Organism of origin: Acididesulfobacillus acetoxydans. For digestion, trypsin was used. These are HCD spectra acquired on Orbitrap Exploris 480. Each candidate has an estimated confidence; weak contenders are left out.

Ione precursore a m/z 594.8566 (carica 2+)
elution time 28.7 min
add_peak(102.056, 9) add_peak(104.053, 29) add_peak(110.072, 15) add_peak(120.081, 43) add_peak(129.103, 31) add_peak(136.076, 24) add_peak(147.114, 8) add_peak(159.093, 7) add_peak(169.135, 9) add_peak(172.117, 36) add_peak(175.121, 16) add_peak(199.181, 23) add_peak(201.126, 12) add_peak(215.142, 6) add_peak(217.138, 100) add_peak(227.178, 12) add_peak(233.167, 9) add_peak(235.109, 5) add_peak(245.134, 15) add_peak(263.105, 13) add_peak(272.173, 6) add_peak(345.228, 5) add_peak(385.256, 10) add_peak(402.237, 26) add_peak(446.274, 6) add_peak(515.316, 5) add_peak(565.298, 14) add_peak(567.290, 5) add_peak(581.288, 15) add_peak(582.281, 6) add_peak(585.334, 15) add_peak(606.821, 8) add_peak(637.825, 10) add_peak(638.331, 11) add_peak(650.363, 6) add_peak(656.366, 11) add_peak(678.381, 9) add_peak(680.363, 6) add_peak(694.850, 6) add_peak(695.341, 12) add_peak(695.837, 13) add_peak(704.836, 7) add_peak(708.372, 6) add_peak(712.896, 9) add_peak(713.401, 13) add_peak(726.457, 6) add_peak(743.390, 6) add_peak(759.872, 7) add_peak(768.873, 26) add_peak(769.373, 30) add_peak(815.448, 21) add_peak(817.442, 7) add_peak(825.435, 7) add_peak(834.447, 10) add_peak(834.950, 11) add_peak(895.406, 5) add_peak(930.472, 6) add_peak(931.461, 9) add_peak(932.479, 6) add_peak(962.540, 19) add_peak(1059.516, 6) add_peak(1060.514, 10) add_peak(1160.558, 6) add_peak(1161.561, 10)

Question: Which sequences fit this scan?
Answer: ILFNSVIPTGK
Estimated probability: 99%

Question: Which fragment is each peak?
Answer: 120.081 [Imm-F], 129.103 [y(1)-18], 402.237 [y(4)], 199.181 [a(2)], 815.448 [y(8)], 962.540 [y(9)], 227.178 [b(2)], 656.366 [b(6)-18], 147.114 [y(1)], 515.316 [y(5)]
Further peaks fit a co-eluting peptide: MIFDLTEDHIMMRK/3 at m/z 593.96, with 245.134 [b(2)], 565.298 [y(4)], 678.381 [y(5)], 930.472 [y(7)], 1059.516 [y(8)], 1160.558 [y(9)]